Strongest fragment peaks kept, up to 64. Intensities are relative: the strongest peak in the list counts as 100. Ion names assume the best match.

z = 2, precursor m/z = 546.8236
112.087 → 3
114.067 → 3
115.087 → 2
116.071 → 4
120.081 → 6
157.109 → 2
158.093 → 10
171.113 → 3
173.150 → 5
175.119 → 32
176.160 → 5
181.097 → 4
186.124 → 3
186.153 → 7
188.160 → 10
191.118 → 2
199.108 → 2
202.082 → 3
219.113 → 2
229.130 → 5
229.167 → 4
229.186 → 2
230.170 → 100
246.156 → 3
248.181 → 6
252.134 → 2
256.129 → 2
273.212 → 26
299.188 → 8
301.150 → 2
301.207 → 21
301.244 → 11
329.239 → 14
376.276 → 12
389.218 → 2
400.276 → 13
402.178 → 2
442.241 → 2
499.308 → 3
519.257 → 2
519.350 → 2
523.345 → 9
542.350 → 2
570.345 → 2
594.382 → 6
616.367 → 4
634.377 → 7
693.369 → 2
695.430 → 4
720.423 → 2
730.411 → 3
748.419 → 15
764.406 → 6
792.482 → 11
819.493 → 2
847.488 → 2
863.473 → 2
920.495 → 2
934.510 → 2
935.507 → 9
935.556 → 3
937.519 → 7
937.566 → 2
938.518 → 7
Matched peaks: 175.119 = y1, 246.156 = y2, 693.369 = y6, 764.406 = y7, 329.239 = b1, 400.276 = b2, 634.377 = b4, 748.419 = b5, 847.488 = b6, 157.109 = y1-H2O, 158.093 = y1-NH3, 229.130 = y2-NH3, 442.241 = y4-NH3, 616.367 = b4-H2O, 730.411 = b5-H2O, 301.244 = a1, 519.350 = a3, 720.423 = a5, 819.493 = a6, 301.150 = internal SNV, 112.087 = Imm-R-NH3, 120.081 = Imm-F, 230.170 = tag ion
Rank 1: (tmt)-VAFSNVAR [very strong, 99%]
Formula: C46[13C]4H82N13[15N]O13 | Calculated mass: 1091.6290 Da | Mass error: +3.3 ppm | Share of listed intensity explained: 54% | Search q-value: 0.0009 | Measured neutral mass: 1091.633 Da | Order not fixed by the main ion series: F3-S4

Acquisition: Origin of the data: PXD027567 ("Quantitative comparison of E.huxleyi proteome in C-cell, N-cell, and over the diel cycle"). The biological source of the sample is Emiliania huxleyi. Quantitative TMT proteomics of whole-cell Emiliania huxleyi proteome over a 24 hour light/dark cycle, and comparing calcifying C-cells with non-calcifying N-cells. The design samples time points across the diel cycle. The sample was digested using trypsin. Mass spectrometer: Q Exactive HF. Fragmentation method: HCD.